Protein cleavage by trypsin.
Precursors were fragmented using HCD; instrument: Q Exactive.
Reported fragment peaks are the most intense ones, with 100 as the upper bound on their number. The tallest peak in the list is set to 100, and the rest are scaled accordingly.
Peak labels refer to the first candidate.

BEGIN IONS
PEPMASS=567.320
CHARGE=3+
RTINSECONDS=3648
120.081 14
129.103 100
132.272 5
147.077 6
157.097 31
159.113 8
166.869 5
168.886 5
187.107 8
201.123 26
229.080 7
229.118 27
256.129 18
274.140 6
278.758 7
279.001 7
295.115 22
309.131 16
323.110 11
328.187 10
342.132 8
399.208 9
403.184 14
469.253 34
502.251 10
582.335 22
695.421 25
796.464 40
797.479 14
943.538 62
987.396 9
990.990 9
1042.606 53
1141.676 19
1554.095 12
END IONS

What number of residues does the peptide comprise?
The peptide is 17 residues long.

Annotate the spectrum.
120.081 (F immonium); 129.103 (a2); 157.097 (b2); 187.107 (y2-NH3); 201.123 (internal VE-CO); 229.118 (internal VE); 256.129 (internal VSS-H2O); 274.140 (internal VSS); 328.187 (internal VEV); 403.184 (internal SSVE); 469.253 (y5); 582.335 (y6); 695.421 (y7); 796.464 (y8); 943.538 (y9); 1042.606 (y10); 1141.676 (y11)

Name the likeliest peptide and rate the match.
  GVSSVEVVFTILHAGGK, probability 99%

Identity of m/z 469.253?
It is y5 at m/z 469.253: the last 5 residues (HAGGK), charge 1+.

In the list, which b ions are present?
b2.

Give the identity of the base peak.
m/z 129.103 is due to a2, that is, the first 2 residues (GV), charge 1+, minus CO.